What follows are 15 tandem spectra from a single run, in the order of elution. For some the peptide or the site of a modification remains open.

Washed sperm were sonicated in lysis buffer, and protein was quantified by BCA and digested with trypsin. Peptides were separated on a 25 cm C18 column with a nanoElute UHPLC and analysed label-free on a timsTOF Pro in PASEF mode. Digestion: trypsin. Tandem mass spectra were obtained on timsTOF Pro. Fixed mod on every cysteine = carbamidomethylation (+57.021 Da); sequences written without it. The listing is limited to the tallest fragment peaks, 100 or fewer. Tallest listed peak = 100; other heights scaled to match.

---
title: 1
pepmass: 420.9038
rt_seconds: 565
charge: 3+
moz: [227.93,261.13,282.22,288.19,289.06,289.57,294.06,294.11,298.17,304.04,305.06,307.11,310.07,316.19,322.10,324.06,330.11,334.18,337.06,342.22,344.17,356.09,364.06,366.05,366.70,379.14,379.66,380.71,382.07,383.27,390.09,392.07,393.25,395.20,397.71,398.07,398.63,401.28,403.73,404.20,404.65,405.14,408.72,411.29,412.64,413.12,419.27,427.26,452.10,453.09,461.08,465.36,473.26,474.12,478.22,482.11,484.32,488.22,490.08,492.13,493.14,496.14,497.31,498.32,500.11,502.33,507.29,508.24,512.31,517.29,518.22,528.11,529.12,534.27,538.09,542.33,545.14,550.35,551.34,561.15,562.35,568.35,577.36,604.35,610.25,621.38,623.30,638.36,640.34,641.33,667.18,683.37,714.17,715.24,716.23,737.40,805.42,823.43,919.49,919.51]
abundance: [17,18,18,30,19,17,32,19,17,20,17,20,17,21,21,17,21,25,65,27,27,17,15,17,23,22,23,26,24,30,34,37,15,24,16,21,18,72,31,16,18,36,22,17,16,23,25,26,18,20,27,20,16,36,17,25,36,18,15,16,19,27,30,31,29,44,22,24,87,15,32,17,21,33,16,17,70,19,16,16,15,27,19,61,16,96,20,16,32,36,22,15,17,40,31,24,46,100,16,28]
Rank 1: RAPISDHT[-18.0106]LLR
P(correct): 85%
Modifications: dehydration on T8
Precursor error: -16.1 ppm
Bonds covered: 5 of 10
Annotated peaks:
y3: 401.28
y4: 484.32
y5: 621.38
y7: 823.43
y9++: 517.29
b6: 640.34
y5-NH3: 604.35
y7-H2O: 805.42
y8-NH3: 919.49
b6-NH3: 623.30

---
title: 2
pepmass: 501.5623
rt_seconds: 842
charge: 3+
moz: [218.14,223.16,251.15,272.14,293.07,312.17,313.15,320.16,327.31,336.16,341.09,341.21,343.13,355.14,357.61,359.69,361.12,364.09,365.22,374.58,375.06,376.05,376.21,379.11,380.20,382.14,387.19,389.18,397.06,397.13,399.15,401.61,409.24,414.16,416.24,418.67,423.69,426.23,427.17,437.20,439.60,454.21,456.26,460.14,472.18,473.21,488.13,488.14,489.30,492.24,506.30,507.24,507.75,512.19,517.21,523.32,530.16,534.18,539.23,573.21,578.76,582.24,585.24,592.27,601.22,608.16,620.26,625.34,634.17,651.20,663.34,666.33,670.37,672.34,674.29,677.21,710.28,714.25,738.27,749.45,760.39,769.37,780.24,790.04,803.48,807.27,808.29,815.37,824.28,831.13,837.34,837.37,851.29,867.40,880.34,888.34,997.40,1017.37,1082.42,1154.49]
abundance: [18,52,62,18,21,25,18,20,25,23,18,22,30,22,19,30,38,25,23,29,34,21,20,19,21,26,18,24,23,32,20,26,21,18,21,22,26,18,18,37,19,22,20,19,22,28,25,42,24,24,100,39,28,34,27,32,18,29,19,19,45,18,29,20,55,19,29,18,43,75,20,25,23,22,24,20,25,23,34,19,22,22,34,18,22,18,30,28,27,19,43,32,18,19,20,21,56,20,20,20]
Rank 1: HLVGVCYTED[-18.0106]EAK
P(correct): 10%
Alternative assignments: HLVGVCYT[-18.0106]EDEAK (10%); HLVGVCYTEDE[-18.0106]AK (5%)
Annotated peaks, taking the likeliest candidate:
y2: 218.14
y6: 674.29
b2: 251.15
b5: 506.30
b6: 666.33
y4-NH3: 427.17

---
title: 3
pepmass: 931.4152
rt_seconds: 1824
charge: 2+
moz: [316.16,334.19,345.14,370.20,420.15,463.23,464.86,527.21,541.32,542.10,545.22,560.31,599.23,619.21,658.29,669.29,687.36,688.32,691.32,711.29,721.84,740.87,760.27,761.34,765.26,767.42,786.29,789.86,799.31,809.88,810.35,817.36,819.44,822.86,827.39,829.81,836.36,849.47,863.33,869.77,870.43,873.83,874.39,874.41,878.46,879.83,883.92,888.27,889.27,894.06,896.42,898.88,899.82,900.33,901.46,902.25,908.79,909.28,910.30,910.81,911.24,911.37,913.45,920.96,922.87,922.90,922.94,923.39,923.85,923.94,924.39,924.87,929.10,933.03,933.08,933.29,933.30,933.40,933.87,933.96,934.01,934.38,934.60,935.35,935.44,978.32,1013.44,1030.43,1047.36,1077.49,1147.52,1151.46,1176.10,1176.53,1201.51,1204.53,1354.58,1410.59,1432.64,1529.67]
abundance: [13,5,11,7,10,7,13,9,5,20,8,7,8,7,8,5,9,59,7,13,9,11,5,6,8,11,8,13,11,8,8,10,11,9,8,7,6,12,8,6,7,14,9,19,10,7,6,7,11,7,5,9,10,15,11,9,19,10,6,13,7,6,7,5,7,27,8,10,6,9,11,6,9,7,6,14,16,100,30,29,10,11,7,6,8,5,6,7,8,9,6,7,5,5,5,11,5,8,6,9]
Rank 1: DLNSDIGTDKDPEQ[+0.9840]WK
P(correct): 65%
Annotated peaks:
y5: 688.32
y9: 1147.52
y10: 1204.53
y12: 1432.64
y14++: 817.36
b5: 545.22
b6: 658.29
b14: 1529.67
y2-NH3: 316.16
y7-H2O: 913.45
b5-H2O: 527.21
parent-NH3++: 922.90

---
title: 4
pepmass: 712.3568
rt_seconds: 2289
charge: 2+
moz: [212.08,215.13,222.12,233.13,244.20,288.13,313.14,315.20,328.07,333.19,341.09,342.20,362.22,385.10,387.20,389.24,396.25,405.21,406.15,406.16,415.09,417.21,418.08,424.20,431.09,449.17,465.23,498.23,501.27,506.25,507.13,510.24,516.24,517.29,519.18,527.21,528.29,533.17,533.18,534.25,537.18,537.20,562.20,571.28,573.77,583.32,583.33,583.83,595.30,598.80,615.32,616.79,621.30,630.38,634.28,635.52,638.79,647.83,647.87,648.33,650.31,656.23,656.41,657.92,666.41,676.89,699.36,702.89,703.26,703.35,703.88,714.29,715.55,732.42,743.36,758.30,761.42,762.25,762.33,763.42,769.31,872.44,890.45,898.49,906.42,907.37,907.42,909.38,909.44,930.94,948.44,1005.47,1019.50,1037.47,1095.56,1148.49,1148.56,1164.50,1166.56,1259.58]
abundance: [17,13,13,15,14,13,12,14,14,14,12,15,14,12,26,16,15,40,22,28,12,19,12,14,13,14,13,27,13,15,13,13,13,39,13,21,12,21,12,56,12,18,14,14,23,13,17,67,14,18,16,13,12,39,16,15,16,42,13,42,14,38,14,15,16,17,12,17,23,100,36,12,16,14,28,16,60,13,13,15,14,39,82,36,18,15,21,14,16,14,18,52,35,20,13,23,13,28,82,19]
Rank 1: EKFEEMIQQ[+0.9840]IK
P(correct): 90%
Alternative assignments: EKFEEMIQ[+0.9840]QIK (10%)
Modifications: deamidation on Q9
Precursor error: -5.2 ppm
Bonds covered: 9 of 10
Annotated peaks, taking the likeliest candidate:
y3: 389.24
y4: 517.29
y5: 630.38
y6: 761.42
y7: 890.45
y8: 1019.50
y9: 1166.56
y10++: 647.83
b3: 405.21
b4: 534.25
b7: 907.42
b9: 1164.50
y7-H2O: 872.44
y9-H2O: 1148.56
b3-H2O: 387.20
b4-H2O: 516.24
b10-H2O: 1259.58
parent-H2O++: 703.35
internal FEEM: 537.20
y10++ M+1: 648.33

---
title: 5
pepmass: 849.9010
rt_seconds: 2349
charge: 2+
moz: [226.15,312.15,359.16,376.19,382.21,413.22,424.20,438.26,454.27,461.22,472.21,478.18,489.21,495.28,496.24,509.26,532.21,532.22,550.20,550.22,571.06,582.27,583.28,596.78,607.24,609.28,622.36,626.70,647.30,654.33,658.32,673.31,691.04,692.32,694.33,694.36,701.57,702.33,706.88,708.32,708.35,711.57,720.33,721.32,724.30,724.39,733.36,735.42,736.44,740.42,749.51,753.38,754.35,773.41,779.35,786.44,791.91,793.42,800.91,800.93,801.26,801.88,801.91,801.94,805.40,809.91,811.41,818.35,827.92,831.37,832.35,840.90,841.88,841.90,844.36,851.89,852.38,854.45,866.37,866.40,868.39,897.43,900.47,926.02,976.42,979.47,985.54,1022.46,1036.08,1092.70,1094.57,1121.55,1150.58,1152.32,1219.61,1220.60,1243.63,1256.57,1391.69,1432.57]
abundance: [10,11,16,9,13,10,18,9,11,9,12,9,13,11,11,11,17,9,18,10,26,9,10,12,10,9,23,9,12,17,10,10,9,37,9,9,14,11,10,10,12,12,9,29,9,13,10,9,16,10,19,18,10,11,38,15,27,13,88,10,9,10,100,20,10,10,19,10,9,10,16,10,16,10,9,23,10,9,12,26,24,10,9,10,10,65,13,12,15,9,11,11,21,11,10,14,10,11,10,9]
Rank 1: PLS[+79.9663]TAGILSSSSAASNR
P(correct): 70%
Alternative assignments: PLST[+79.9663]AGILSSSSAASNR (5%)
Annotated peaks, taking the likeliest candidate:
y3: 376.19
y7: 692.32
y8: 779.35
y9: 866.40
y10: 979.47
y13: 1220.60
b5: 550.22
b6: 607.24
b7: 720.33
y3-NH3: 359.16
b5-H2O: 532.22
b6-H3PO4: 509.26
b7-H2O: 702.33
b8-H3PO4: 735.42
parent-H3PO4++: 800.91
parent-H2O++: 840.90

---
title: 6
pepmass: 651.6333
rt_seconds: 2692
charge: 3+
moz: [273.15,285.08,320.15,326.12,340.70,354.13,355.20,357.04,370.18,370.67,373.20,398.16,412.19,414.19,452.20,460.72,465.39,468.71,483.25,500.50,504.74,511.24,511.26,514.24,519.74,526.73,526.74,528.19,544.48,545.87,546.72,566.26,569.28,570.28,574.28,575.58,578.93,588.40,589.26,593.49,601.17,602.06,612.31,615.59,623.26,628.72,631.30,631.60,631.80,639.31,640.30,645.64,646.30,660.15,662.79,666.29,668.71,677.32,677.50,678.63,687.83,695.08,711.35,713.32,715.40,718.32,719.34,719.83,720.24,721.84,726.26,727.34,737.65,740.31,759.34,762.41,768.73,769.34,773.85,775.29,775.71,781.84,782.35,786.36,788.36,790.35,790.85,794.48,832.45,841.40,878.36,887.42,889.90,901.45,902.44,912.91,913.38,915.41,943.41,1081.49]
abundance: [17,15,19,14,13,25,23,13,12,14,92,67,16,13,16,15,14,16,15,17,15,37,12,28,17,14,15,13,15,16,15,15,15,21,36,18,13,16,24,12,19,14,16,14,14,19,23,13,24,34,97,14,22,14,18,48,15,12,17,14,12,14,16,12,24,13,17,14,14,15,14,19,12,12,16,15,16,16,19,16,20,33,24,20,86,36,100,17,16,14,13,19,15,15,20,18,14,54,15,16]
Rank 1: QGT[-18.0106]ELQFEHLNWDPEK
P(correct): 45%
Alternative assignments: QGTE[-18.0106]LQFEHLNWDPEK (25%); QGTELQFE[-18.0106]HLNWDPEK (10%)
Annotated peaks, taking the likeliest candidate:
y3: 373.20
y6: 788.36
y7: 901.45
y8++: 519.74
y11++: 721.84
y15++: 912.91
b4: 398.16
b5: 511.24
b6: 639.31
b7: 786.36
b8: 915.41
b9++: 526.74
b11++: 640.30
b13++: 790.85
y3-H2O: 355.20
y11-NH3++: 713.32
b7-NH3: 769.34
b10-H2O++: 574.28
b11-H2O++: 631.30
b11-NH3++: 631.80
b13-H2O++: 781.84
b13-NH3++: 782.35
a5: 483.25
a8: 887.42
parent-H2O+++: 645.64

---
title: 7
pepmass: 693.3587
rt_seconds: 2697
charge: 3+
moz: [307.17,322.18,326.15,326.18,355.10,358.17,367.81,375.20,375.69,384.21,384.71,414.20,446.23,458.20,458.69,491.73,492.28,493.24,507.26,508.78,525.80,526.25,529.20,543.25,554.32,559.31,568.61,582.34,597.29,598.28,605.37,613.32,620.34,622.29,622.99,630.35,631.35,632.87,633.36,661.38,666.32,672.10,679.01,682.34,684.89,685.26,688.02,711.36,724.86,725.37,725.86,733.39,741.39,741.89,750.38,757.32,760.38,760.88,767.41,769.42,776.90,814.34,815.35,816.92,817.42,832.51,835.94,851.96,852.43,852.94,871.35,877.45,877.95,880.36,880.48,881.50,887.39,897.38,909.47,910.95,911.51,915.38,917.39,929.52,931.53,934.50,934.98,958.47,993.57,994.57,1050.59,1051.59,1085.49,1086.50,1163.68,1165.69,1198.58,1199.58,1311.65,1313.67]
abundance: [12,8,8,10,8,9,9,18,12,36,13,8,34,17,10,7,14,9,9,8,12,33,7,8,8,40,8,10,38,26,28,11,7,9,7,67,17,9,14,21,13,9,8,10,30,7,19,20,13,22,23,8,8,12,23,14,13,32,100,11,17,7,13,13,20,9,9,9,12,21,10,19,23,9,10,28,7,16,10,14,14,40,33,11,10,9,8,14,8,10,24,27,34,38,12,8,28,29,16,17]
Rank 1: QT[-18.0106]ISNACGTIGLIHAIANNK
P(correct): 85%
Modifications: dehydration on T2
Precursor error: -9.4 ppm
Bonds covered: 16 of 19
Annotated peaks:
y3: 375.20
y4: 446.23
y5: 559.31
y6: 630.35
y7: 767.41
y7++: 384.21
y8: 880.48
y9: 993.57
y10: 1050.59
y10++: 525.80
y11: 1163.68
y11++: 582.34
y12++: 632.87
y13++: 661.38
y14++: 741.39
y15++: 776.90
y17++: 877.45
y18+++: 622.99
b5: 526.25
b6: 597.29
b7: 757.32
b8: 814.34
b9: 915.38
b11: 1085.49
b12: 1198.58
b13: 1311.65
b14++: 724.86
b15++: 760.38
b16++: 816.92
b17++: 852.43
b18++: 909.47
y3-NH3: 358.17
y6-NH3: 613.32
y7-NH3: 750.38
y7-NH3++: 375.69
b3-H2O: 307.17
b9-H2O: 897.38
a9: 887.39
internal IHA: 322.18
b14++ M+1: 725.37
b14++ M+2: 725.86
y14++ M+1: 741.89
b16++ M+1: 817.42
b17++ M+1: 852.94
y10 M+1: 1051.59
b11 M+1: 1086.50
b12 M+1: 1199.58

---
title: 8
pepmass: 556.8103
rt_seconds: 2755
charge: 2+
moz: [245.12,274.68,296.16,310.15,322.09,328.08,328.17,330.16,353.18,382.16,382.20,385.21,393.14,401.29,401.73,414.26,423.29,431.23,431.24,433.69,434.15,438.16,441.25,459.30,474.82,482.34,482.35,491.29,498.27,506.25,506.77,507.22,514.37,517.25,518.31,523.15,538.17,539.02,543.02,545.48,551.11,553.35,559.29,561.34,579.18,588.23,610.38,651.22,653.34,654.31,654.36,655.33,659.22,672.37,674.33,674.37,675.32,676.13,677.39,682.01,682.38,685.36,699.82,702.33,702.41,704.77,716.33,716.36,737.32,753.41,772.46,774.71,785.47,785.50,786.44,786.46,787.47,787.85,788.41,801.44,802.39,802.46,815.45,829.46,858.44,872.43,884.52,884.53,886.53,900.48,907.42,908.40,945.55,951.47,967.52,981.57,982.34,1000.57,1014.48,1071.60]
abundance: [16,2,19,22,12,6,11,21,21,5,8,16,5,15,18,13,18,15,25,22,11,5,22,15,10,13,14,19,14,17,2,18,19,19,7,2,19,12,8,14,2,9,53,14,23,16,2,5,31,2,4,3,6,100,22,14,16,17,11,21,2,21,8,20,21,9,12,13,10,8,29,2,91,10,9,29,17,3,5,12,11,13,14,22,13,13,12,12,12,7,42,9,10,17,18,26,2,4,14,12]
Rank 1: MPVLLQGQAR
P(correct): 99%
Modifications: none
Precursor error: -10.0 ppm
Bonds covered: 6 of 9
Annotated peaks:
y4: 431.24
y5: 559.29
y6: 672.37
y7: 785.47
y8: 884.53
y9: 981.57
y9++: 491.29
b3: 328.17
b4: 441.25
b6: 682.38
b3-H2O: 310.15
internal PVLL: 423.29

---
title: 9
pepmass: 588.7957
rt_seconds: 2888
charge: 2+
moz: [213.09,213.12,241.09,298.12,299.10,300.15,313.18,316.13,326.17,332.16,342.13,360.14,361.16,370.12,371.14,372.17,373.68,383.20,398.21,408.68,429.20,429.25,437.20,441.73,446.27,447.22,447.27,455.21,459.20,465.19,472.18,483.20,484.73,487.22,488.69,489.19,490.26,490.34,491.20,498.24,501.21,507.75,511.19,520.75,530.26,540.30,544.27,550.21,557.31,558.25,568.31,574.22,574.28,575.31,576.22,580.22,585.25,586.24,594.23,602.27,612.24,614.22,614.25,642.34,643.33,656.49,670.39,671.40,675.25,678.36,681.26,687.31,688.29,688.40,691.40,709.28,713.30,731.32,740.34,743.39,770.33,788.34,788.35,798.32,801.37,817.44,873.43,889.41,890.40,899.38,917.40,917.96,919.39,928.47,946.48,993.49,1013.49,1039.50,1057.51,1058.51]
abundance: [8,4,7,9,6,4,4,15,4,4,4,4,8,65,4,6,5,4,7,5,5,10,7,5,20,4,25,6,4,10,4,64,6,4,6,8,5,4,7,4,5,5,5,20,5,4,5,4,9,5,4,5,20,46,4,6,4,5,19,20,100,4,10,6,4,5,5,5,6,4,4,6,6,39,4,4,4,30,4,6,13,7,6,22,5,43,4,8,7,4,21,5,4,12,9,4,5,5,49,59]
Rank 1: FT[-18.0106]EEIEWLK
P(correct): 85%
Modifications: dehydration on T2
Precursor error: -8.0 ppm
Bonds covered: 6 of 8
Annotated peaks:
y3: 446.27
y4: 575.31
y5: 688.40
y6: 817.44
y7: 946.48
b4: 489.19
b5: 602.27
b6: 731.32
b7: 917.40
y3-NH3: 429.25
y4-H2O: 557.31
y5-H2O: 670.39
y7-H2O: 928.47
b6-H2O: 713.30
b7-H2O: 899.38
a3: 332.16
a5: 574.28
internal EEI: 372.17
internal T[-18.0106]EEI: 455.21
internal EIEW: 558.25

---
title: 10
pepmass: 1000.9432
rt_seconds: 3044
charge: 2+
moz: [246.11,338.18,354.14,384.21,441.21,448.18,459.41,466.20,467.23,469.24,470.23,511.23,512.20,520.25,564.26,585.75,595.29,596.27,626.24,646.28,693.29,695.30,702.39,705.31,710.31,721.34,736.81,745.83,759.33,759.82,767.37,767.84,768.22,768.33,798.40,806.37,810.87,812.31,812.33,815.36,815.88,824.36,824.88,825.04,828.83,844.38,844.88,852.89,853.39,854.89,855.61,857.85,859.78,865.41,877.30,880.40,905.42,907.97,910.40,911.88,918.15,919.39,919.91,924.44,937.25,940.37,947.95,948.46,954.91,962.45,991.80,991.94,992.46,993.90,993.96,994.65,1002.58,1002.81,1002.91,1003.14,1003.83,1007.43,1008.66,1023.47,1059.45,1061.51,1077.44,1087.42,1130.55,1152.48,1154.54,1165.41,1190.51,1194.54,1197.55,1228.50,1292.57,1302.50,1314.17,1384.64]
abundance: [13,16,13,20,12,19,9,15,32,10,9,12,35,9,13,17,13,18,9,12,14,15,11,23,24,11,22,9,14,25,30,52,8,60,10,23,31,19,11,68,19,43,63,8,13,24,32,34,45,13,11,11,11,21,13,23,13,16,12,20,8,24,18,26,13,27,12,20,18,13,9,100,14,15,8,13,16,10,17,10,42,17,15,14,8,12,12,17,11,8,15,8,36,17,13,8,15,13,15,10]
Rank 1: EGSTHNWQHITDQIGMF
P(correct): 99%
Modifications: none
Precursor error: -6.4 ppm
Bonds covered: 10 of 16
Annotated peaks:
y4: 467.23
y5: 595.29
y6: 710.31
y8: 924.44
y9: 1061.51
b5: 512.20
b7: 812.33
b8: 940.37
b9: 1077.44
b10: 1190.51
b13++: 767.84
b14++: 824.36
b15++: 852.89
y6-NH3: 693.29
b9-H2O: 1059.45
b12-NH3++: 695.30
b13-NH3++: 759.33
b14-H2O++: 815.36
b14-NH3++: 815.88
b15-NH3++: 844.38
a3: 246.11
parent-H2O++: 991.94
b13-NH3++ M+1: 759.82
b13++ M+1: 768.33
b15-NH3++ M+1: 844.88
b15++ M+1: 853.39

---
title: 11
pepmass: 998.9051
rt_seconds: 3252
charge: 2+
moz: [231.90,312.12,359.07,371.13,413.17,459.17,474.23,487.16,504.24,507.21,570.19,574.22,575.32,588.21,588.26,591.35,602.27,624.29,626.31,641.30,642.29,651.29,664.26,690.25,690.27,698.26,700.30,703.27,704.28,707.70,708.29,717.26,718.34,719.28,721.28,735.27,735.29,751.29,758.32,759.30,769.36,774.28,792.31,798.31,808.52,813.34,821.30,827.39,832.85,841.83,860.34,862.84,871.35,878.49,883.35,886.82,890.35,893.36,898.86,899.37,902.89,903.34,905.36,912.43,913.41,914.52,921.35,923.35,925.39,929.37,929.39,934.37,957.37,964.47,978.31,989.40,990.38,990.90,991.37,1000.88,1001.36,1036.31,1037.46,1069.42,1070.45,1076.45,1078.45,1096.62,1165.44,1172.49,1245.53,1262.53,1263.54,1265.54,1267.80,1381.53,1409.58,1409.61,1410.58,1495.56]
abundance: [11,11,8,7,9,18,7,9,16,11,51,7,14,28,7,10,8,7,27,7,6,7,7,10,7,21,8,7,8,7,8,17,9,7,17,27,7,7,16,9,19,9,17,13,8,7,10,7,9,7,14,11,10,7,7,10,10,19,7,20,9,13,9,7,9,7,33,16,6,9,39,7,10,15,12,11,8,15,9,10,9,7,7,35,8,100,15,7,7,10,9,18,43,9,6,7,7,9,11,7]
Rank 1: EAEEEFWFCQHPQPY
P(correct): 99%
Modifications: only the fixed ones
Precursor error: -7.1 ppm
Bonds covered: 10 of 14
Annotated peaks:
y4: 504.24
y5: 641.30
y6: 769.36
y7: 929.39
y8: 1076.45
y9: 1262.53
y10: 1409.61
y13++: 898.86
y14++: 934.37
b4: 459.17
b5: 588.21
b6: 735.29
b7: 921.35
y13-NH3++: 890.35
y14-H2O++: 925.39
b3-H2O: 312.12
b5-H2O: 570.19
b6-H2O: 717.26
b7-H2O: 903.34
b14-H2O++: 899.37
a7: 893.36
parent-NH3++: 990.38

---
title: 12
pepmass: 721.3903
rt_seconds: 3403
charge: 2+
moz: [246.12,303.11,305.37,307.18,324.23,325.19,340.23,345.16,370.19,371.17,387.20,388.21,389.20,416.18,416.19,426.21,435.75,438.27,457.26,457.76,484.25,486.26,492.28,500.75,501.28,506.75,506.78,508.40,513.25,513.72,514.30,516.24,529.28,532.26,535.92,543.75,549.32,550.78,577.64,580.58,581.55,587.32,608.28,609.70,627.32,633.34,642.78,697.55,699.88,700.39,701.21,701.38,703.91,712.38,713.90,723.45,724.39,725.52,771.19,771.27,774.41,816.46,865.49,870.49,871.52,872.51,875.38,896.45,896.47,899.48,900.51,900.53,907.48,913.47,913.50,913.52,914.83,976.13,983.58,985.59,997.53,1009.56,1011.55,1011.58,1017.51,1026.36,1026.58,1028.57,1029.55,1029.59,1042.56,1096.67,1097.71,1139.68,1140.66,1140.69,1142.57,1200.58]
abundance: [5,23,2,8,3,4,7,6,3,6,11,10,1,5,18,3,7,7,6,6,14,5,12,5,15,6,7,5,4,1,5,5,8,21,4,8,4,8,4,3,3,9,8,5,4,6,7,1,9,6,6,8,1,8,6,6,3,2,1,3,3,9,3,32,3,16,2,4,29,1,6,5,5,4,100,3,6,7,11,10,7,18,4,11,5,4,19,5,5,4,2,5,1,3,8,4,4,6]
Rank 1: AACLLPK[+43.0058]LDELR
P(correct): 40%
Annotated peaks:
y4: 532.26
y6: 816.46
y7: 913.50
y7++: 457.26
y8: 1026.58
y9: 1139.68
b3: 303.11
b4: 416.19
b5: 529.28
y7-NH3: 896.47
y8-NH3: 1009.56
a5: 501.28
parent-H2O++: 712.38
internal ACL: 345.16
internal CLLP: 484.25
y7++ M+1: 457.76

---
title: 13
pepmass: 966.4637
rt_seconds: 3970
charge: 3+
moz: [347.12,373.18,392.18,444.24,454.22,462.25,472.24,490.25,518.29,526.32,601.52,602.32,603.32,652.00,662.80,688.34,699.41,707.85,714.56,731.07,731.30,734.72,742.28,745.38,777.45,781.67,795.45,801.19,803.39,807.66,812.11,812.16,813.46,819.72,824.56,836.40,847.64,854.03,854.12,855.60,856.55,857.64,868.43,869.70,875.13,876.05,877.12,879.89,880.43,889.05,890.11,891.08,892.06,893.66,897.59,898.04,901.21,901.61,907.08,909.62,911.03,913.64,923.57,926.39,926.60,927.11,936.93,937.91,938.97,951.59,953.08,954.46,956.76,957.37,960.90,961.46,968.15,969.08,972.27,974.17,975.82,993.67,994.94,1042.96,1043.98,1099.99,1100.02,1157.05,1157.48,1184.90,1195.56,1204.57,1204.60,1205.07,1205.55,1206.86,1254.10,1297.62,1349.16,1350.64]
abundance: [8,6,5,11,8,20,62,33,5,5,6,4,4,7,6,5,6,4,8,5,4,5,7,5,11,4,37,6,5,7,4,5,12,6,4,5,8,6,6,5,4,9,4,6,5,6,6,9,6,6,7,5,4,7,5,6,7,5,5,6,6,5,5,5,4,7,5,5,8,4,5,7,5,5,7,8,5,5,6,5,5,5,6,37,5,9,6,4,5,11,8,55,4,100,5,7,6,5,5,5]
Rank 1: TTTSVPLLPN[+0.9840]NCPLDVSHAICSIGDSK
P(correct): 25%
Alternative assignments: TTTSVPLLPNN[+0.9840]CPLDVSHAICSIGDSK (15%)
Annotated peaks, taking the likeliest candidate:
y17++: 936.93
y19++: 1042.96
y22++: 1204.57
y23++: 1254.10
y24++: 1297.62
b5: 490.25
b8: 813.46
y22-H2O++: 1195.56
b5-H2O: 472.24
b8-H2O: 795.45
a5: 462.25
y22++ M+1: 1205.07

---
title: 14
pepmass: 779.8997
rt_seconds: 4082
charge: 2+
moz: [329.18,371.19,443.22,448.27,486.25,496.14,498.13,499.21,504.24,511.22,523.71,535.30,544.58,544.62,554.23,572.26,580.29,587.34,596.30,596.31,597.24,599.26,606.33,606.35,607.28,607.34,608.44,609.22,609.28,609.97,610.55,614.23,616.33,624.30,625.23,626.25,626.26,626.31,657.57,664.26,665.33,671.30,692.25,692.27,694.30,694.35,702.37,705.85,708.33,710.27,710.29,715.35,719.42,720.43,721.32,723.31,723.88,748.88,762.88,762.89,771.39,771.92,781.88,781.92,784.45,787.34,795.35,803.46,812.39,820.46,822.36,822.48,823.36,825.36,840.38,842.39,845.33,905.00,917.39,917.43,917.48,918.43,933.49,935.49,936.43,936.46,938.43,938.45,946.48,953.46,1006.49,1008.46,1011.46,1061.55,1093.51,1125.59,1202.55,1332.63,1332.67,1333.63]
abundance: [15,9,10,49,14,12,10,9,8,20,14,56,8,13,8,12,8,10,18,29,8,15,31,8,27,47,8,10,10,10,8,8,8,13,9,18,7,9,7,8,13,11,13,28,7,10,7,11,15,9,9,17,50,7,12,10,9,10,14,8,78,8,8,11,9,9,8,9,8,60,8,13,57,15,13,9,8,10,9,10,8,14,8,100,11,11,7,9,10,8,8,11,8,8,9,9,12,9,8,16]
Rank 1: LLD[-18.0106]NWDTLASTLSK
P(correct): 80%
Annotated peaks:
y4: 448.27
y5: 535.30
y6: 606.35
y7: 719.42
y8: 820.46
y9: 935.49
y12: 1332.63
b5: 624.30
b7: 840.38
b8: 953.46
y8-NH3: 803.46
y9-H2O: 917.48
b5-NH3: 607.28
b6-H2O: 721.32
b7-H2O: 822.36
b7-NH3: 823.36
b8-NH3: 936.43
b9-H2O: 1006.49
b10-H2O: 1093.51
a5: 596.31
a7: 812.39
parent-NH3++: 771.39
internal LD[-18.0106]NW: 511.22

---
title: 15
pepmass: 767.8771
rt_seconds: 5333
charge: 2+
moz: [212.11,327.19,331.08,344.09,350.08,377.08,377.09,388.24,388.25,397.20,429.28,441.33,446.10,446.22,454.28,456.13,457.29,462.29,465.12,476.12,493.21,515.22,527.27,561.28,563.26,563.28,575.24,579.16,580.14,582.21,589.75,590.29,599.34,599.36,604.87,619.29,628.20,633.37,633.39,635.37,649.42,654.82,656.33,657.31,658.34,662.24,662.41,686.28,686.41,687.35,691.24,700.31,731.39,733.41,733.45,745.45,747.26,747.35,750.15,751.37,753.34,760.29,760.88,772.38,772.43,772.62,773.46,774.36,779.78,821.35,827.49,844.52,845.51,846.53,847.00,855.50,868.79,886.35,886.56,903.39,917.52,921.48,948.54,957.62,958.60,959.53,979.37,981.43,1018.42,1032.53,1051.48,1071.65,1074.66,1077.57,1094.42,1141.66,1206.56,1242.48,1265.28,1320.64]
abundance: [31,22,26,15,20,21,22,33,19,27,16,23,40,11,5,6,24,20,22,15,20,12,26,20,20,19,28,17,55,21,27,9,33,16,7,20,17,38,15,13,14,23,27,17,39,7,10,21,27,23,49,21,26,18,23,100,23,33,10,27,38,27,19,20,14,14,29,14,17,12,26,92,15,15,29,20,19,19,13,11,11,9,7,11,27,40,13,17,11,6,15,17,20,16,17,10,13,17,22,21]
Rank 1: unassigned